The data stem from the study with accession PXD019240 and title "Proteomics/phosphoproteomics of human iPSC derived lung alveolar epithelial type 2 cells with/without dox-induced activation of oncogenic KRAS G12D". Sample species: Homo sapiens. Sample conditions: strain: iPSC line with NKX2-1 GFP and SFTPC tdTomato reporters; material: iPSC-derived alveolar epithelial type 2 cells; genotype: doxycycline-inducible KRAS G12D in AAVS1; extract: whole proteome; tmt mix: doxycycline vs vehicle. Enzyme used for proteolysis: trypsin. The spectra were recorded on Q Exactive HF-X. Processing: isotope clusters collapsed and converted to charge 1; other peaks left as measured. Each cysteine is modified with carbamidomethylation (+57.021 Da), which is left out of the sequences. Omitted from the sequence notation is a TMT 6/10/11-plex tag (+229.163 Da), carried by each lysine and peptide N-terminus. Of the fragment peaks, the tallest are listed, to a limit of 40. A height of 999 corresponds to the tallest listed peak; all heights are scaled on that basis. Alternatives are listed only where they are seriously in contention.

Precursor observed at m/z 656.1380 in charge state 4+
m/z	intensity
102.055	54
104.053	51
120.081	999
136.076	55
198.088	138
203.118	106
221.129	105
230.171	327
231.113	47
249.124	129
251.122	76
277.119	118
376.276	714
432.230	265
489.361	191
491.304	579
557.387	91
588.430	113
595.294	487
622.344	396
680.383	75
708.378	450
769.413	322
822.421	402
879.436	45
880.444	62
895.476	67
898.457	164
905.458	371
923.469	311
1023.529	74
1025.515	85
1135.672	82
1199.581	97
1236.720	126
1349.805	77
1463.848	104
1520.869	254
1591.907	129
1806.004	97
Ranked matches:
1) CKIFQTLNGAVDEVVLK, probability 99%
PTMs: only the fixed ones
Precursor mass error: -0.1 ppm
Share of listed intensity explained: 39%
Backbone bonds with an ion: 10 of 16
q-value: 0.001
Protein's organism: Homo sapiens
Neutral mass: 2620.523 Da
Order taken from the database: C1-Q5, V11-D12, E13-V14
Annotation: 376.276 y(1) +K | 489.361 y(2) +L | 588.430 y(3) +V | 1135.672 b(5) | 1236.720 b(6) +T | 1349.805 b(7) +L | 1463.848 b(8) +N | 1520.869 b(9) +G | 1591.907 b(10) +A | 1806.004 b(12) +VD | 102.055 imm E | 120.081 imm F | 230.171 intact tag